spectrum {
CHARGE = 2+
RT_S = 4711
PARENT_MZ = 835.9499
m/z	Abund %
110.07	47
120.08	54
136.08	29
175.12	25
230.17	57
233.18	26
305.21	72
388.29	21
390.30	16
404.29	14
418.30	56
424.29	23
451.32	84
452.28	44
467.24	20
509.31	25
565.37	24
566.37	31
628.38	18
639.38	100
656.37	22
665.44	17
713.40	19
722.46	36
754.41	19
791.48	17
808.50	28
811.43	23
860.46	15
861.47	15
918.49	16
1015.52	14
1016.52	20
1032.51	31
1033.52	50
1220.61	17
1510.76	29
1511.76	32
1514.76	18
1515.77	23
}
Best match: [TMTpro]-FGFGFGN[Deamidated]GMK[TMTpro] 99%
Calculated monoisotopic mass: 1669.8783 Da; Precursor error: +4.1 ppm; Bond coverage: 8 of 9; Source protein: A-kinase anchor protein 8-like (AKAP8L, Q9ULX6)
Explained peaks:
Imm-F	120.08
intact tag	305.21
a1	424.29
y1	451.32
b1	452.28
b2	509.31
a3	628.38
y3	639.38
b3	656.37
b4	713.40
y4	754.41
y5	811.43
b5	860.46
b5 13C	861.47
y7	1015.52
b7	1032.51

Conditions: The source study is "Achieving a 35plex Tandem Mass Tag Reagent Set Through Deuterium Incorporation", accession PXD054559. The biological material was derived from Homo sapiens. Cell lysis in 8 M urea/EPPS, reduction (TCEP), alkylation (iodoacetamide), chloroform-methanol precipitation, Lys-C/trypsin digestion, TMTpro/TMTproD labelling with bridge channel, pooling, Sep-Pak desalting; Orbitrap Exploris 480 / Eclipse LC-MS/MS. Recorded for this sample: material: cells. The digest was prepared with trypsin. These are HCD spectra.